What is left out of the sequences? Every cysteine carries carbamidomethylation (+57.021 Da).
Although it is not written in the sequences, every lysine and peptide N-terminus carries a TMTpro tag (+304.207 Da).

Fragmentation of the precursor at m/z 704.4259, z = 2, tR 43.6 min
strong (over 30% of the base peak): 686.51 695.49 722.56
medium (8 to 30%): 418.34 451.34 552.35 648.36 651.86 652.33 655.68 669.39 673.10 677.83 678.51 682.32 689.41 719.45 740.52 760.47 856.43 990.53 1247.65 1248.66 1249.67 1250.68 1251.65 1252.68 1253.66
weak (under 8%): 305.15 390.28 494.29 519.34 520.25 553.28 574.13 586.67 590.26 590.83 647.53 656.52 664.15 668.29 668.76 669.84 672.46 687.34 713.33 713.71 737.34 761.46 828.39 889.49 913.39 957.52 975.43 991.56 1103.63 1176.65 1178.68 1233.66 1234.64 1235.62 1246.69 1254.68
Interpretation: ITEAHTK
Probability: 99%
Modifications: only the fixed ones
Chemical formula: C50[13C]14H108N12[15N]4O18
Mass error: -0.4 ppm
Bond coverage: 6 of 6
Source protein: Ferritin-like domain-containing protein (KY5_5275, A0A291QFQ9)
Taxon: Streptomyces formicae
Neutral mass: 1406.837 Da
Residues whose order the peaks leave open: none
Ions assigned:
- 390.28: a1
- 418.34: b1
- 451.34: y1
- 519.34: b2
- 520.25: b2 isotope
- 552.35: y2
- 553.28: y2 isotope
- 648.36: b3
- 672.46: y3-NH3
- 689.41: y3
- 695.49: prec-H2O++
- 719.45: b4
- 760.47: y4
- 761.46: y4 isotope
- 828.39: a5
- 856.43: b5
- 889.49: y5
- 957.52: b6
- 990.53: y6
- 991.56: y6 isotope

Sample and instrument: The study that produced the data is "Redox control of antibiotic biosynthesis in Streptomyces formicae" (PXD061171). Derived from Streptomyces formicae. Sample details: material: whole-cell biomass; medium: SFM agar; time: 5 days growth. Digested with trypsin. The fragmentation method was CID, and the measurements were made on Orbitrap Eclipse. MS2 resolution: low (0.5 m/z tolerance).